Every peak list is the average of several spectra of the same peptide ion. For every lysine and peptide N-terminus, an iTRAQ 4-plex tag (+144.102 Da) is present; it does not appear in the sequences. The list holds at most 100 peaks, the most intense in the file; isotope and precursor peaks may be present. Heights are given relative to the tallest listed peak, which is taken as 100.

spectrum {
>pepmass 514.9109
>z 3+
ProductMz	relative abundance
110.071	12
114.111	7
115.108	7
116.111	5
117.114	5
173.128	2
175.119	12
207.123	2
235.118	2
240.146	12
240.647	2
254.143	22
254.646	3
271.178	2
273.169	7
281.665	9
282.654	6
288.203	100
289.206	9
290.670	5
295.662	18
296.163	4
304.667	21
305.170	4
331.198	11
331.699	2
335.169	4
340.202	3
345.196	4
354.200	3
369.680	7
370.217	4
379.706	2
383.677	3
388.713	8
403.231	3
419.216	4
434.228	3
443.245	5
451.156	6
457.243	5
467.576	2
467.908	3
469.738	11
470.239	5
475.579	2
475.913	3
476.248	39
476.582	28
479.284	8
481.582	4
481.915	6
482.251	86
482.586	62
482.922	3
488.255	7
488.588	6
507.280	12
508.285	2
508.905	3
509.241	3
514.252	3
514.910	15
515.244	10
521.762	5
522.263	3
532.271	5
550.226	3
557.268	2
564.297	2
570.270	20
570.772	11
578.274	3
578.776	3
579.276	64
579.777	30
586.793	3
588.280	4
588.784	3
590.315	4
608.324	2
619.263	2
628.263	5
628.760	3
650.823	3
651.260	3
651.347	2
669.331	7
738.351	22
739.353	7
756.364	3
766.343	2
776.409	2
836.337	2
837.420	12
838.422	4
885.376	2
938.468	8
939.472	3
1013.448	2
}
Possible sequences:
1) GAPHTVS[+79.9663]HEDIR (confidence 99%)
PTMs: phosphorylation on S7 | Share of listed intensity explained: 74%
Matched peaks: 175.119 is y1, 288.203 is y2, 403.231 is y3, 532.271 is y4, 669.331 is y5, 335.169 is y5(2+), 836.337 is y6, 273.169 is b2, 370.217 is b3, 507.280 is b4, 254.143 is b4(2+), 608.324 is b5, 304.667 is b5(2+), 354.200 is b6(2+), 628.263 is b10(2+), 271.178 is y2-NH3, 738.351 is y6-H3PO4, 369.680 is y6-H3PO4(2+), 837.420 is y7-H3PO4, 419.216 is y7-H3PO4(2+), 938.468 is y8-H3PO4, 469.738 is y8-H3PO4(2+), 586.793 is y10-H3PO4(2+), 590.315 is b5-H2O, 295.662 is b5-H2O(2+), 345.196 is b6-H2O(2+), 776.409 is b7-H3PO4, 388.713 is b7-H3PO4(2+), 457.243 is b8-H3PO4(2+), 521.762 is b9-H3PO4(2+), 579.276 is b10-H3PO4(2+), 619.263 is b10-H2O(2+), 479.284 is a4, 482.251 is precursor-H3PO4(3+), 508.905 is precursor-H2O(3+), 509.241 is precursor-NH3(3+), 514.910 is precursor(3+), 207.123 is internal PH-CO, 235.118 is internal PH, 110.071 is H immonium, 114.111 is reporter ion, 115.108 is reporter ion, 116.111 is reporter ion, 117.114 is reporter ion, 254.646 is b4(2+) M+1, 289.206 is y2 M+1, 296.163 is b5-H2O(2+) M+1, 305.170 is b5(2+) M+1, 470.239 is y8-H3PO4(2+) M+1, 482.586 is precursor-H3PO4(3+) M+1, 482.922 is precursor-H3PO4(3+) M+2, 508.285 is b4 M+1, 515.244 is precursor(3+) M+1, 522.263 is b9-H3PO4(2+) M+1, 579.777 is b10-H3PO4(2+) M+1, 628.760 is b10(2+) M+1, 739.353 is y6-H3PO4 M+1, 838.422 is y7-H3PO4 M+1, 939.472 is y8-H3PO4 M+1

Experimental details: Organism(s): Mus musculus. Method used for fragmentation: HCD.